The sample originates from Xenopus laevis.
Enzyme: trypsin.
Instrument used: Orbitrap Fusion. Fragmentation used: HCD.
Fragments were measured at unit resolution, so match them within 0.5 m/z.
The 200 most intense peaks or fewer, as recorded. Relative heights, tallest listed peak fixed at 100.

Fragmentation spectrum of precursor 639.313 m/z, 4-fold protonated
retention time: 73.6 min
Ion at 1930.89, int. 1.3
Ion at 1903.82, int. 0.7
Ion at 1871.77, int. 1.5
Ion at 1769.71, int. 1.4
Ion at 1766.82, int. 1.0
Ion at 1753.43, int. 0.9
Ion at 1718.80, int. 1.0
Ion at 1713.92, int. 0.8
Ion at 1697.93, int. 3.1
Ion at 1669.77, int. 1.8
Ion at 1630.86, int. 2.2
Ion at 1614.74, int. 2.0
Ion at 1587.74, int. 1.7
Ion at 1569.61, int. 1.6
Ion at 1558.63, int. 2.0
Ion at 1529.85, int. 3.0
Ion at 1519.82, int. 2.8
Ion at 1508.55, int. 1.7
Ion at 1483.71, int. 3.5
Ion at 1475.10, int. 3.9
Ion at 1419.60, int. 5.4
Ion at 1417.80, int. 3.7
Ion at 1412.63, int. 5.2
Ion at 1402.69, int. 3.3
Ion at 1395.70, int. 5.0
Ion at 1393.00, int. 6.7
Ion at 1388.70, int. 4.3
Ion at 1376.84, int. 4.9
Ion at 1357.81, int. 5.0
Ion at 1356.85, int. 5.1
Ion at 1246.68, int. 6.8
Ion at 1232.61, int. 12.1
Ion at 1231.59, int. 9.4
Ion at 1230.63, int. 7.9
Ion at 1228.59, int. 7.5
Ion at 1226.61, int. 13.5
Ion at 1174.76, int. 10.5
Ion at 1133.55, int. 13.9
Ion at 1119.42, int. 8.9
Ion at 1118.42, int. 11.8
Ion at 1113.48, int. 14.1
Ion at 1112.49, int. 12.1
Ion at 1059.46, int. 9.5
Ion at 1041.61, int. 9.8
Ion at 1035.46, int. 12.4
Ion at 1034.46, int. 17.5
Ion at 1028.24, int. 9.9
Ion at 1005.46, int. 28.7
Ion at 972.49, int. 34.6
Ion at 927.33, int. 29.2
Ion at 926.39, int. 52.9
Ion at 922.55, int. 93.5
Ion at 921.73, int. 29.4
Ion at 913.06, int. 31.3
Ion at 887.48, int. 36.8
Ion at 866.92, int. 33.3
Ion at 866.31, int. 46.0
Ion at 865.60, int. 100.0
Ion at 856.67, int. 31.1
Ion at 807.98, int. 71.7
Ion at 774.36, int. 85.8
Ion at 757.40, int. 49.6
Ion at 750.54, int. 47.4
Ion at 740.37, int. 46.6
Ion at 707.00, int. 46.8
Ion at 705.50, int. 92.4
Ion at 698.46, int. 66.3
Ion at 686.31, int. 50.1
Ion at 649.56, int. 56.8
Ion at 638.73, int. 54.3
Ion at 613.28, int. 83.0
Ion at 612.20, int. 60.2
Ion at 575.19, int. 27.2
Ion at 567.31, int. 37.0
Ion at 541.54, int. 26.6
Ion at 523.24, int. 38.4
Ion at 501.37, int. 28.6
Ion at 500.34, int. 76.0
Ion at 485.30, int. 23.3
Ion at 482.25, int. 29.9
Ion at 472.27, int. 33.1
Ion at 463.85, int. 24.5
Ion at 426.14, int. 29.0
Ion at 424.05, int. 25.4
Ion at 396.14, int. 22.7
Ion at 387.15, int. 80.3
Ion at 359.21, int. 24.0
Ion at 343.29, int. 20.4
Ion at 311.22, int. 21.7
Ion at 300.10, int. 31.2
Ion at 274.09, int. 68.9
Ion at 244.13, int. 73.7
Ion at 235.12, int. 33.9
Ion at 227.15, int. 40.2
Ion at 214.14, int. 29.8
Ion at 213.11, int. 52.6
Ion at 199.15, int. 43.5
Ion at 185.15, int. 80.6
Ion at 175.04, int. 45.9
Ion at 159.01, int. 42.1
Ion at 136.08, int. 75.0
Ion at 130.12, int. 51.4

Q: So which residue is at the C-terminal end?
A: Arginine, i.e. R.

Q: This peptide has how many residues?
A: Peptide length = 22 residues.

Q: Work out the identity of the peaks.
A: 175.04 y1 +R; 426.14 y3 +NH; 612.20 y5 +GE; 740.37 y6 +K; 926.39 y7 +W; 463.85 y7++; 1112.49 y8 +W; 1226.61 y9 +N; 649.56 y10++ +A; 1412.63 y11 +D; 707.00 y11++; 750.54 y12++ +S; 1614.74 y13 +D; 807.98 y13++; 865.60 y14++ +D; 921.73 y15++ +L; 1028.24 y17++ +IV; 274.09 b3 +SGE; 387.15 b4 +I; 500.34 b5 +I; 613.28 b6 +I; 1395.70 y11-NH3; 482.25 b5-H2O; 359.21 a4; 1113.48 b20-NH3++ or b20-H2O++; 159.01 immonium W; 501.37 b5 13C; 927.33 y7 13C

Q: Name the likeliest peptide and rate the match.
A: SGEIIIVLDDSDANWWKGENHR - confident